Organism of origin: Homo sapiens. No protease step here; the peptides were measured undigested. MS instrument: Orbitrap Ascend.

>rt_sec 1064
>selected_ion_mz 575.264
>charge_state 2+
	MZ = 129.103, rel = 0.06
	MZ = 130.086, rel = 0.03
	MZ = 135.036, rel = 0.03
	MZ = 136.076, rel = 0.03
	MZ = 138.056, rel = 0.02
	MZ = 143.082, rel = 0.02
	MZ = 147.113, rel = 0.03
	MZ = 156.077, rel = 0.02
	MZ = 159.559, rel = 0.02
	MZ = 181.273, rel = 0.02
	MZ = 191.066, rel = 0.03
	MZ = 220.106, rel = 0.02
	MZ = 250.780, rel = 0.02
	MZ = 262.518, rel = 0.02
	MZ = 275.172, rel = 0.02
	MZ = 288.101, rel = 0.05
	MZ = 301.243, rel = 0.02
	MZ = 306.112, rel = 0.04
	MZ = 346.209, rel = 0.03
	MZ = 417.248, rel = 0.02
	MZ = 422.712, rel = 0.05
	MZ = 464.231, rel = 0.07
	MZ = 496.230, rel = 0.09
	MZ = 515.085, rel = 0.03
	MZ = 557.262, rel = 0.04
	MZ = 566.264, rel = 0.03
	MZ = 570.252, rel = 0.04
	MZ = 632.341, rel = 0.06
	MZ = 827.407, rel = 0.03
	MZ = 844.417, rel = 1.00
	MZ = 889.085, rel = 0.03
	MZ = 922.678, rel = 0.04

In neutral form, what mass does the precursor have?
Neutral mass = 2 × (m/z − 1.00728) = 1148.513 Da.

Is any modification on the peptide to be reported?
Yes, modified as follows: oxidation on M3.

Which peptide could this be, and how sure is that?
ASM[Oxidation]PDNTAAQK (confidence 99%)

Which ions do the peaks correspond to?
129.103 y1-H2O, 130.086 y1-NH3, 143.082 internal AA, 147.113 y1, 275.172 y2, 288.101 b3-H2O, 306.112 b3, 346.209 y3, 417.248 y4, 422.712 y8^2+, 464.231 y9-CH4SO^2+, 496.230 y9^2+, 566.264 parent-H2O^2+, 570.252 internal PDNTAA, 632.341 y6, 844.417 y8

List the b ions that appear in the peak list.
b3.